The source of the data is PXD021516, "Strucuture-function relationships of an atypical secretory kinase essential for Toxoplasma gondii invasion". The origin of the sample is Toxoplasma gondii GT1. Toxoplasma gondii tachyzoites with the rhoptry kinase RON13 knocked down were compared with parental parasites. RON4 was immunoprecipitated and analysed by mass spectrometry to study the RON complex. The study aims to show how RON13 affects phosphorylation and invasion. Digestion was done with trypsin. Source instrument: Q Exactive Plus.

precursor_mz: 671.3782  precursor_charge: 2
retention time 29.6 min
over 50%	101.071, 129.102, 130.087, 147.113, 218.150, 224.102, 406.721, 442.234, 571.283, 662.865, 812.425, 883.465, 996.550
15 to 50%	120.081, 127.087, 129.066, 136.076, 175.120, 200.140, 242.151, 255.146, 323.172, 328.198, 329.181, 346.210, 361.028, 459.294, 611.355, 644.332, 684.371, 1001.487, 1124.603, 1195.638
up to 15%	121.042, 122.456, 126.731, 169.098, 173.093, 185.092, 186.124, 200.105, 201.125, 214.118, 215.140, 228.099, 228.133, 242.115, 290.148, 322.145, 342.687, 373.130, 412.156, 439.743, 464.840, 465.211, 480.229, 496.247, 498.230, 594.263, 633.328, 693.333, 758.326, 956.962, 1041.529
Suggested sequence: RAVEDLQALQAK (99%)
Modifications: none | Backbone bonds with an ion: 7 of 11 | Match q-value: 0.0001 | Protein: Nucleosome assembly protein (Nap) protein (TGGT1_244110, S7UG11) | Taxon: Toxoplasma gondii | Observed mass: 1340.742 Da
Fragment ions: {"101.071": "immonium Q", "129.102": "y1-H2O", "130.087": "y1-NH3", "147.113": "y1", "200.105": "internal-QA", "200.140": "y2-H2O", "201.125": "y2-NH3", "218.150": "y2", "242.151": "internal-LQ", "328.198": "y3-H2O", "329.181": "y3-NH3", "342.687": "b6(2+)", "346.210": "y3", "406.721": "b7(2+)", "442.234": "b8(2+)", "459.294": "y4", "571.283": "b5", "662.865": "prec-NH3(2+)", "684.371": "b6", "812.425": "b7", "883.465": "b8", "996.550": "b9", "1124.603": "b10", "1195.638": "b11"}